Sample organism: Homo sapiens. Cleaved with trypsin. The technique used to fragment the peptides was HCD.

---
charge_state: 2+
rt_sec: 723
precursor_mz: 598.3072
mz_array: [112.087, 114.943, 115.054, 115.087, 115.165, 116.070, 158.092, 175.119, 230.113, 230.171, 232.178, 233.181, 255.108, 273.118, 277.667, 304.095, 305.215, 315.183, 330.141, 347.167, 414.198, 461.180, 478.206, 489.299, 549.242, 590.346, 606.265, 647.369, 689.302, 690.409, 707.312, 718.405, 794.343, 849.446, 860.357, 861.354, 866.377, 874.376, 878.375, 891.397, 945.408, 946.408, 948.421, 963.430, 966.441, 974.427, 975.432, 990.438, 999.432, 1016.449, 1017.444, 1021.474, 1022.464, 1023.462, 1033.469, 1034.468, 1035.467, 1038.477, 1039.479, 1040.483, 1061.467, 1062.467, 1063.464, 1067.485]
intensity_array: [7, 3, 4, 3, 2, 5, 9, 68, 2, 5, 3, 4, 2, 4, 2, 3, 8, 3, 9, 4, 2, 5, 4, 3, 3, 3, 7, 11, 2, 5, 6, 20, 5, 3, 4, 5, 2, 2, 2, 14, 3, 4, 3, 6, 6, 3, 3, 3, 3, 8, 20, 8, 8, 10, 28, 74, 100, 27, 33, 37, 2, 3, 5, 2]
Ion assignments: y1 at 175.12 | b5 at 718.41 | b4 at 647.37 | y1-NH3 at 158.09 | y3-NH3 at 330.14 | cleaved tag at 305.22 | y6 at 606.27 | R-NH3 immonium at 112.09 | y7 at 707.31 | y8 at 794.34 | y4-NH3 at 461.18 | a5 at 690.41 | y2-NH3 at 273.12 | y4 at 478.21 | y3 at 347.17 | b6 at 849.45 | b2 at 489.30 | b3 at 590.35 | internal MGD at 304.10 | y5 at 549.24 | internal TGA at 230.11 | y7-H2O at 689.30
Best hit: (+304.21)-PSTGAMGDR
Match confidence: high
Chemical formula: C42[13C]7H83N13[15N]2O17S; Calculated monoisotopic mass: 1194.5988 Da; Precursor error: +0.9 ppm; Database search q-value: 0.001; Protein match: ATP-dependent RNA helicase DDX42 (DDX42, Q86XP3); Species: Homo sapiens; Neutral mass: 1194.600 Da; Order taken from the database: G7-D8